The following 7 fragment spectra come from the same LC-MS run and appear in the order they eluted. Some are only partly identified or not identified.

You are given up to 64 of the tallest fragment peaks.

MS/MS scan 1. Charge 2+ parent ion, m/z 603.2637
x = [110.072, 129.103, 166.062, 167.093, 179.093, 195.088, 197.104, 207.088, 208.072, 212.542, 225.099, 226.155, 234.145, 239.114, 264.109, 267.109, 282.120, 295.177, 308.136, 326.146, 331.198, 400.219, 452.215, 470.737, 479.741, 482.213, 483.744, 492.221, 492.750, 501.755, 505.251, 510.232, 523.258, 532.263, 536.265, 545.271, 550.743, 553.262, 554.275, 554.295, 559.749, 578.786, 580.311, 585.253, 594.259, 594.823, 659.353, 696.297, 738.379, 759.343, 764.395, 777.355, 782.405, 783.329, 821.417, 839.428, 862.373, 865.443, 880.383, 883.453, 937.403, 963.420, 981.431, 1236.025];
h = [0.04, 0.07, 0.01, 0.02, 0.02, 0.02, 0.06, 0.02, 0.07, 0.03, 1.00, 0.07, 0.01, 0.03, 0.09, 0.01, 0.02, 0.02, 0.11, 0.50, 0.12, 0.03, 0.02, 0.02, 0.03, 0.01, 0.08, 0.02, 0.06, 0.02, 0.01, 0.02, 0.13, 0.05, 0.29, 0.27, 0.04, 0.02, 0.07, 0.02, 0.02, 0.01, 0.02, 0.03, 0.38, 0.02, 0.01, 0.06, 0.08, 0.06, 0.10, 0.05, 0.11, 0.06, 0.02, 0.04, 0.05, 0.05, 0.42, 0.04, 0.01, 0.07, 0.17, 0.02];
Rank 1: SHTPSPTS[+79.9663]PKS
Conf.: 90%
Lower-ranked matches: SHTPSPT[+79.9663]SPKS - 10%
Modified residues: phosphorylation on S8 | Calculated monoisotopic mass: 1204.5125 Da | Error: +0.3 ppm | Explained intensity: 66% | Protein match: Adenylyl cyclase-associated protein 2 (CAP2, P40123) | Specificity: one end was not made by the enzyme
What each peak is for the leading candidate: 234.15 y(2), 331.20 y(3), 696.30 y(6), 783.33 y(7), 880.38 y(8), 981.43 y(9), 559.75 y(10)++, 225.10 b(2), 326.15 b(3), 510.23 b(5), 550.74 b(10)++, 400.22 y(4)-H3PO4, 782.41 y(8)-H3PO4, 862.37 y(8)-H2O, 883.45 y(9)-H3PO4, 963.42 y(9)-H2O, 482.21 y(9)-H2O++, 207.09 b(2)-H2O, 308.14 b(3)-H2O, 492.22 b(5)-H2O, 777.36 b(8)-H3PO4, 501.76 b(10)-H3PO4++, 197.10 a(2), 554.28 parent-H3PO4++, 594.26 parent-H2O++, 226.16 int. PK, 239.11 int. HT, 110.07 imm(H)

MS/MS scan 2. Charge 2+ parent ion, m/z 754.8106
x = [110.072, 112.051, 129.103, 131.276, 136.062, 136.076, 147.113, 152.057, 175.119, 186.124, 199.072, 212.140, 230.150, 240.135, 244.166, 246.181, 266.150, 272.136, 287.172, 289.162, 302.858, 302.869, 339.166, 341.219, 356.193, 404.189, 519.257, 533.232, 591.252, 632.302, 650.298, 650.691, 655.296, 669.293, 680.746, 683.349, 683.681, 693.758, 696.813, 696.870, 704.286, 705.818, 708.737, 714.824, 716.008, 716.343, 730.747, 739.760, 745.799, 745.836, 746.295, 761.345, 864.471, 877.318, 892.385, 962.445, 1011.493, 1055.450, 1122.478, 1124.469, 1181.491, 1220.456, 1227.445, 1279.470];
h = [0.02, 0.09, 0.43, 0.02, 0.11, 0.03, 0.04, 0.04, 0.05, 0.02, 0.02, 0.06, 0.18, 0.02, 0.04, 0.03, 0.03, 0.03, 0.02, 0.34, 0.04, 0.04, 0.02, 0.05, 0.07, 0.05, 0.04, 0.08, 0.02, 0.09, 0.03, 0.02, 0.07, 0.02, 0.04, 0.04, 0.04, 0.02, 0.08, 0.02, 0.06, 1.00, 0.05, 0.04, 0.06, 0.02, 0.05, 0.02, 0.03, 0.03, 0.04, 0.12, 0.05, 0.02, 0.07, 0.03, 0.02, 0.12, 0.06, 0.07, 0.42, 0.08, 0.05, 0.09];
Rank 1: TKGS[+79.9663]YMEVEDNR
Conf.: 99%
Lower-ranked matches: none
Modified residues: phosphorylation on S4 | Calculated monoisotopic mass: 1507.6014 Da | Error: +3.5 ppm | Explained intensity: 66% | Protein match: Aquaporin-4 (AQP4, P55087) | Specificity: one end was not made by the enzyme
What each peak is: 175.12 y(1), 289.16 y(2), 404.19 y(3), 533.23 y(4), 632.30 y(5), 761.35 y(6), 892.39 y(7), 1055.45 y(8), 1279.47 y(10), 704.29 y(11)++, 230.15 b(2), 287.17 b(3), 877.32 b(7), 1220.46 b(10), 272.14 y(2)-NH3, 1124.47 y(9)-H3PO4, 1181.49 y(10)-H3PO4, 591.25 y(10)-H3PO4++, 655.30 y(11)-H3PO4++, 212.14 b(2)-H2O, 356.19 b(4)-H3PO4, 519.26 b(5)-H3PO4, 650.30 b(6)-H3PO4, 1122.48 b(10)-H3PO4, 705.82 parent-H3PO4++, 745.80 parent-H2O++, 746.30 parent-NH3++, 186.12 int. KG, 136.08 imm(Y)

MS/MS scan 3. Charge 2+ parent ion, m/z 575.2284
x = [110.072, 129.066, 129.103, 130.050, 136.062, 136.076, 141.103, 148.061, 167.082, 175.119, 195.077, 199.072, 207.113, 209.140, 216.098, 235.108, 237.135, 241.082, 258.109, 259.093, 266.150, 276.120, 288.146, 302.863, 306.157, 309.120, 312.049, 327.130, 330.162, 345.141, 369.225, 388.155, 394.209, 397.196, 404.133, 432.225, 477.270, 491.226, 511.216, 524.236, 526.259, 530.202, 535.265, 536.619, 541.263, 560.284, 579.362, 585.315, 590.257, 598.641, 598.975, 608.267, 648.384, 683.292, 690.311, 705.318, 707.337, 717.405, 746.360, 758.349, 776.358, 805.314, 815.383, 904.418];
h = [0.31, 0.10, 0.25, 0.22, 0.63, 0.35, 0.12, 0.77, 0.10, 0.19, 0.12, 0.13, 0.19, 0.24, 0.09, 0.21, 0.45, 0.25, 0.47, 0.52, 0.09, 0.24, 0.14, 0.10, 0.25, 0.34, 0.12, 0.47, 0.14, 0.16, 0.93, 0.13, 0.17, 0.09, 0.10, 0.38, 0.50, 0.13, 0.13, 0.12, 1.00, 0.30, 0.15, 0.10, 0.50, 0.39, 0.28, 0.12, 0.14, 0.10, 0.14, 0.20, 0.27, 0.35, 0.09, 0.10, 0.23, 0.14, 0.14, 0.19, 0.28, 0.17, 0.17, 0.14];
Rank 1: ESQPS[+79.9663]PPAQE
Conf.: 95%
Lower-ranked matches: none
Modified residues: phosphorylation on S5 | Calculated monoisotopic mass: 1148.4387 Da | Error: +3.1 ppm | Explained intensity: 34% | Protein match: Microtubule-associated protein 2 (MAP2, P11137) | Specificity: one end was not made by the enzyme
What each peak is: 148.06 y(1), 276.12 y(2), 541.26 y(5), 805.31 y(7), 345.14 b(3), 130.05 y(1)-H2O, 258.11 y(2)-H2O, 259.09 y(2)-NH3, 524.24 y(5)-NH3, 707.34 y(7)-H3PO4, 199.07 b(2)-H2O, 327.13 b(3)-H2O, 511.22 b(5)-H3PO4, 608.27 b(6)-H3PO4, 705.32 b(7)-H3PO4, 776.36 b(8)-H3PO4, 904.42 b(9)-H3PO4, 266.15 int. PPA, 394.21 int. PPAQ, 530.20 int. PS[+79.9663]PPA

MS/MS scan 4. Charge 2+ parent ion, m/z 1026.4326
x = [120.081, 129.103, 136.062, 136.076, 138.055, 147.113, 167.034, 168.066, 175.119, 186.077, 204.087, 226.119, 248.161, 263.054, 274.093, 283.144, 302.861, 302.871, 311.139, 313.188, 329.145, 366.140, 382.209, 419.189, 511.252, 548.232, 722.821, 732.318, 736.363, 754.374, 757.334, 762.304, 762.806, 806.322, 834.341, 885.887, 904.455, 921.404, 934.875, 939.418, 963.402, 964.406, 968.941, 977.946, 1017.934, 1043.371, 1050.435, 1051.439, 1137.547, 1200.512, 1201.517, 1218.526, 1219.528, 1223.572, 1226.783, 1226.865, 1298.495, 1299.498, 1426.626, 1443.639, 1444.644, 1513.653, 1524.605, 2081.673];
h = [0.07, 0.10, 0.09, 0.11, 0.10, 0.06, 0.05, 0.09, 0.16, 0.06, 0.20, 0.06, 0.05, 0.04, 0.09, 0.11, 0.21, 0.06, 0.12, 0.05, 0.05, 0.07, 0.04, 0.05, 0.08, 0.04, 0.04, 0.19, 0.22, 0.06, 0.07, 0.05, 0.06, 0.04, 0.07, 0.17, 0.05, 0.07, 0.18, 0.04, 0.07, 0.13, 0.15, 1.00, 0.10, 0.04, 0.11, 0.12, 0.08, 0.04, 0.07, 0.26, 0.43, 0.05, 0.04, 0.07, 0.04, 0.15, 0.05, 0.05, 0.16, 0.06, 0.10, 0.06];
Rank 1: IAGAES[+79.9663]PQPASGSSPSEEDR
Conf.: 90%
Lower-ranked matches: none
Modified residues: phosphorylation on S6 | Calculated monoisotopic mass: 2050.8481 Da | Error: +1.3 ppm | Explained intensity: 23% | Protein match: Protein kinase C epsilon type (PRKCE, Q02156) | Specificity: one end was not made by the enzyme
What each peak is: 175.12 y(1), 419.19 y(3), 548.23 y(4), 732.32 y(6), 963.40 y(9), 1050.44 y(10), 1218.53 y(12), 1443.64 y(14), 313.19 b(4), 834.34 b(8), 1200.51 y(12)-H2O, 511.25 b(6)-H3PO4, 736.36 b(8)-H3PO4, 904.46 b(10)-H3PO4, 329.15 int. AGAE, 1051.44 y(10) isotope

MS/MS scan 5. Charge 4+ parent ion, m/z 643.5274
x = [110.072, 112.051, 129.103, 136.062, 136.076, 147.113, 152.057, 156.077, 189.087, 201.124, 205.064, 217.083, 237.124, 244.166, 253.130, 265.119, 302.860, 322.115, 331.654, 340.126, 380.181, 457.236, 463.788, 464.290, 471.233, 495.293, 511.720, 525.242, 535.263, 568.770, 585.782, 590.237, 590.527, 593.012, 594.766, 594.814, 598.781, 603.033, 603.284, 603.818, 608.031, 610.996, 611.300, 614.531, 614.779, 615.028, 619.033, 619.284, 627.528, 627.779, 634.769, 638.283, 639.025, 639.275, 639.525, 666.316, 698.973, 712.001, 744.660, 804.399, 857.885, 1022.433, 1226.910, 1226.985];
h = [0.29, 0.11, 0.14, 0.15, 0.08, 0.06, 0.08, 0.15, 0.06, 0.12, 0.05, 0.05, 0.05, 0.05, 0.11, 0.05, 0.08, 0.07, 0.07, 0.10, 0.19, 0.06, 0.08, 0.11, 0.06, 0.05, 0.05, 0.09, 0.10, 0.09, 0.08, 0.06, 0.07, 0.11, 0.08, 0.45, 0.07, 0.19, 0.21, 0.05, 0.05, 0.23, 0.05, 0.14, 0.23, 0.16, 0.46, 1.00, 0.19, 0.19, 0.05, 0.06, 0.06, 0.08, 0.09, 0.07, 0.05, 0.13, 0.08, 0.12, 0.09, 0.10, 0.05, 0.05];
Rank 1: DSHHTLLHQEGM[+15.9949]SVGS[+79.9663]PHGSQPH
Conf.: 75%
Lower-ranked matches: DSHHTLLHQEGM[+15.9949]S[+79.9663]VGSPHGSQPH - 25%
Protein match: DmX-like protein 2 (DMXL2, Q8TDJ6)
What each peak is for the leading candidate: 156.08 y(1), 253.13 y(2), 525.24 y(5), 331.65 y(6)++, 380.18 y(7)++, 698.97 y(19)+++, 744.66 y(20)+++, 593.01 y(21)++++, 340.13 b(3), 804.40 b(7), 471.23 b(8)++, 535.26 b(9)++, 638.28 y(13)-H3PO4++, 322.12 b(3)-H2O, 619.28 b(11)-H2O++, 857.89 b(16)-H3PO4++, 619.03 parent-H3PO4++++, 627.53 parent-CH4SO++++, 639.03 parent-H2O++++, 639.28 parent-NH3++++, 205.06 int. GM[+15.9949], 110.07 imm(H), 627.78 parent-CH4SO++++ isotope, 639.53 parent-NH3++++ isotope

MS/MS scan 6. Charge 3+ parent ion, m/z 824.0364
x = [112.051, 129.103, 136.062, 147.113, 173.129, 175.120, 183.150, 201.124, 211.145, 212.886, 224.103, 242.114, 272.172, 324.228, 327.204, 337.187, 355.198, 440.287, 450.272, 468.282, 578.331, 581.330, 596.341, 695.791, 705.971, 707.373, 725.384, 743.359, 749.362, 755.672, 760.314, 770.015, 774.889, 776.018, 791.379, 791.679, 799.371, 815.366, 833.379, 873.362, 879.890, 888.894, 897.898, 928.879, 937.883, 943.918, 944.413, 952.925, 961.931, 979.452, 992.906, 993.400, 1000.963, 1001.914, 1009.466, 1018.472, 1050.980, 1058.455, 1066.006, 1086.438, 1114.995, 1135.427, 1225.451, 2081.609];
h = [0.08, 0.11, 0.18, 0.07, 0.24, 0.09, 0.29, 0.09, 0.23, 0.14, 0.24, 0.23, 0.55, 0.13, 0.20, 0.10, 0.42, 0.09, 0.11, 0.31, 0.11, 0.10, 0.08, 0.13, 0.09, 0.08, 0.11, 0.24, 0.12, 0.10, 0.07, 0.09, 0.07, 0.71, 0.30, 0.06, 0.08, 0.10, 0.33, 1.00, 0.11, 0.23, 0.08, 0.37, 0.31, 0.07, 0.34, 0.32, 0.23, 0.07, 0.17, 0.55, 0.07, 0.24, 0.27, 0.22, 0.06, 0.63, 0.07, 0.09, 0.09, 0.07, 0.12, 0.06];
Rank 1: GSPIIQEPEEPSEHREESS[+79.9663]PR
Conf.: 85%
Lower-ranked matches: GSPIIQEPEEPS[+79.9663]EHREESSPR - 5%; GSPIIQEPEEPSEHREES[+79.9663]SPR - 5%
Modified residues: phosphorylation on S19 | Calculated monoisotopic mass: 2469.0809 Da | Error: +2.6 ppm | Explained intensity: 71% | Protein match: Ankyrin-2 (ANK2, Q01484) | Specificity: one end was not made by the enzyme
What each peak is for the leading candidate: 175.12 y(1), 272.17 y(2), 695.79 y(11)++, 760.31 y(12)++, 873.36 y(14)++, 937.88 y(15)++, 1001.91 y(16)++, 1058.46 y(17)++, 1115.00 y(18)++, 776.02 y(19)+++, 242.11 b(3), 355.20 b(4), 468.28 b(5), 596.34 b(6), 725.38 b(7), 888.89 y(15)-H3PO4++, 928.88 y(15)-H2O++, 952.93 y(16)-H3PO4++, 992.91 y(16)-H2O++, 993.40 y(16)-NH3++, 1009.47 y(17)-H3PO4++, 1066.01 y(18)-H3PO4++, 224.10 b(3)-H2O, 337.19 b(4)-H2O, 450.27 b(5)-H2O, 578.33 b(6)-H2O, 707.37 b(7)-H2O, 1050.98 b(19)-H3PO4++, 327.20 a(4), 440.29 a(5), 791.38 parent-H3PO4+++, 183.15 int. PI-CO, 211.15 int. PI, 324.23 int. PII, 581.33 int. PIIQE

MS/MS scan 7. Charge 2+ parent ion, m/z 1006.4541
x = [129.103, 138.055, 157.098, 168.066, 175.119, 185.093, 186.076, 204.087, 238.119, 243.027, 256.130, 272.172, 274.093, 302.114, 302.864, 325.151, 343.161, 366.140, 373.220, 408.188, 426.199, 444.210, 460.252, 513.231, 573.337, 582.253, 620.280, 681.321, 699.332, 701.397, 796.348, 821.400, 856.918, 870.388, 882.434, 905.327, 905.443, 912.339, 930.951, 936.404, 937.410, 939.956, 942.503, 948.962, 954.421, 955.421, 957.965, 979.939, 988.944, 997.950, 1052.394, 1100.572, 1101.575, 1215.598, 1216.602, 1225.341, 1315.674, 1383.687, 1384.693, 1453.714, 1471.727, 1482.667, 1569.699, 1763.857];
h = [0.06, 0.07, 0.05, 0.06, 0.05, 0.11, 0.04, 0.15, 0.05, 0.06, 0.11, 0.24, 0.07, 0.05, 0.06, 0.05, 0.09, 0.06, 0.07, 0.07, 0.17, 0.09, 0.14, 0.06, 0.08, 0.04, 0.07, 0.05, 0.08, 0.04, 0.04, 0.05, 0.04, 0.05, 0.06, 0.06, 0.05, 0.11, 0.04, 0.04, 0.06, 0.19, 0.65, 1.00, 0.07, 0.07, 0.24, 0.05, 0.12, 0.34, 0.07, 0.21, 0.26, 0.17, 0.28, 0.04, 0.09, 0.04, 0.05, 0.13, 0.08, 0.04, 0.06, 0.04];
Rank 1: SPASTSS[+79.9663]VN[+0.9840]GTPGSQLSTPR
Conf.: 90%
Lower-ranked matches: none
Modified residues: phosphorylation on S7 and deamidation on N9 | Calculated monoisotopic mass: 2010.8895 Da | Error: +2.0 ppm | Explained intensity: 48% | Protein match: Serine/threonine-protein kinase DCLK1 (DCLK1, O15075)
What each peak is: 175.12 y(1), 272.17 y(2), 373.22 y(3), 460.25 y(4), 573.34 y(5), 701.40 y(6), 942.50 y(9), 1100.57 y(11), 1215.60 y(12), 185.09 b(2), 256.13 b(3), 343.16 b(4), 444.21 b(5), 912.34 b(9), 1383.69 y(14)-H3PO4, 870.39 y(17)-NH3++, 954.42 y(19)-NH3++, 238.12 b(3)-H2O, 325.15 b(4)-H2O, 426.20 b(5)-H2O, 513.23 b(6)-H2O, 699.33 b(8)-H3PO4, 1052.39 b(11)-H2O, 157.10 a(2), 997.95 parent-NH3++, 1101.58 y(11) isotope, 1384.69 y(14)-H3PO4 isotope

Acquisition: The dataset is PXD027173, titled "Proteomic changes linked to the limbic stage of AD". Sample species: Homo sapiens. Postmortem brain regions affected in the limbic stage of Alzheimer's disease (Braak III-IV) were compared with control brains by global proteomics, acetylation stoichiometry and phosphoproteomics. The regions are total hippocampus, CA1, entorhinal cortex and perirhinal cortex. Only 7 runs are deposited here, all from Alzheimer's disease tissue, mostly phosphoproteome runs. Sample details: material: brain tissue, entorhinal cortex; clinical group: Alzheimer's disease (Braak stage III-IV); extract: Fe(III)-IMAC phosphopeptide enrichment. Digestion was done with trypsin. Instrument = Q Exactive HF; fragmentation = HCD.